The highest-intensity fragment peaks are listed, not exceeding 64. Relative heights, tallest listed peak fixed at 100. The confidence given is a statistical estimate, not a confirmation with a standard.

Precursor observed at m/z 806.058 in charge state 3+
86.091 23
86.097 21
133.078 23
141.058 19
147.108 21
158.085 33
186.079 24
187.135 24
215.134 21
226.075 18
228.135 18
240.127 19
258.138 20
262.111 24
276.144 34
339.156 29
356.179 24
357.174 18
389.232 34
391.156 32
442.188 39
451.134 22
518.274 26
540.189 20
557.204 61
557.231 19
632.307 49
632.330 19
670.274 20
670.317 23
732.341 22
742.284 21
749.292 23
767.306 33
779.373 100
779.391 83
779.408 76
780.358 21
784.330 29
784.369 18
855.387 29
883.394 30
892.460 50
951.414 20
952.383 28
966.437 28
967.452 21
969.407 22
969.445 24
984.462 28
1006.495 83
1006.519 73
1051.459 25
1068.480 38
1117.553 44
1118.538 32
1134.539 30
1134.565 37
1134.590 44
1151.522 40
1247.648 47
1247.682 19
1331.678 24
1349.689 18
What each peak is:
- y3+ +IEK, 389.23
- y4+ +E, 518.27
- y5+ +N, 632.33
- y6+ +F, 779.39
- y7+ +I, 892.46
- y8+ +N, 1006.52
- y9+ +Q, 1134.59
- y10+ +L, 1247.65
- b8+, 855.39
- b9+ +N, 969.45
- b10+ +V, 1068.48
- y9-NH3+, 1117.55
- y11-NH3+, 1331.68
- b9-H2O+, 951.41
- b9-NH3+, 952.38
- b10-NH3+, 1051.46
- b11-H2O+, 1151.52
- internal NEI, 357.17
- internal PTNE, 442.19
- L/I immonium, 86.10
Proposed sequence: NAPTNEDLNVTLQNIFNEIEK (very strong)
PTMs: none
Elemental formula: C104H166N28O38
Share of listed intensity explained: 36%
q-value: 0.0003
Protein match: site-specific DNA-methyltransferase (adenine-specific) (BIZ48_03595, A0A1Q9J9G4)
Organism: Helicobacter pylori
Neutral mass: 2415.152 Da
Stretches of unproven order: N1-L8, I19-K21

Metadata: The sample: organism: Helicobacter pylori. Proteins were cut into peptides with trypsin.